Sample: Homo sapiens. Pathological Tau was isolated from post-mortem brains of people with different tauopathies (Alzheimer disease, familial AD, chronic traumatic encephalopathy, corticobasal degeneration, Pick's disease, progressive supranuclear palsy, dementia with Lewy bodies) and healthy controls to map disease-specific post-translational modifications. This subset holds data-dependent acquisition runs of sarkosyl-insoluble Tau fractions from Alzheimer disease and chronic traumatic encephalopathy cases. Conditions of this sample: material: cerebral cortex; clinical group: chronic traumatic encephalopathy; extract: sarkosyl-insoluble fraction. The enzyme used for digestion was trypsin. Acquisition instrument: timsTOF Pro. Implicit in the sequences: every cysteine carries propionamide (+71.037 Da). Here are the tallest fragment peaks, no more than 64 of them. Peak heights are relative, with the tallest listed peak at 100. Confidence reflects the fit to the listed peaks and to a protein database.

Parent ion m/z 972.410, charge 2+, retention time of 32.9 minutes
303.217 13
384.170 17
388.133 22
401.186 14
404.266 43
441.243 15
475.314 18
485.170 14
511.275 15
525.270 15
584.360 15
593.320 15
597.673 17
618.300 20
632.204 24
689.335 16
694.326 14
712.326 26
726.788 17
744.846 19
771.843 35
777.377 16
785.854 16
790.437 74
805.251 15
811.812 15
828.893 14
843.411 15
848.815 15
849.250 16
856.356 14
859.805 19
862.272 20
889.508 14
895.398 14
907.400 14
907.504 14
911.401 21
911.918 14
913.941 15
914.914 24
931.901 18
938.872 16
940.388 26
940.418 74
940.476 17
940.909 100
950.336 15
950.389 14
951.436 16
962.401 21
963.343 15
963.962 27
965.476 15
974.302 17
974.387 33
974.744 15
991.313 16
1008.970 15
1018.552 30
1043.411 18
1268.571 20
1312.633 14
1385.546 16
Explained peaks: 303.217: y2; 388.133: internal EEE; 404.266: y3; 632.204: b5; 712.326: y12-H2O++; 785.854: y13++; 790.437: y7; 862.272: b7-CH4SO; 889.508: y8; 914.914: y15++; 940.418: parent-CH4SO++; 991.313: b8-CH4SO; 1018.552: y9; 1312.633: y11
Peptide call: DEEEEM[Oxidation]M[Oxidation]EVSLDATKR
How sure: confident
Alternative assignments: n/a
Monoisotopic mass: 1942.8136 Da; Share of listed intensity explained: 30%; Protein match: Tenascin-R (TNR, Q92752); Location: 812-827; Organism: Homo sapiens; Measured neutral mass: 1942.805 Da; Order not fixed by the main ion series: S10-A13, K15-R16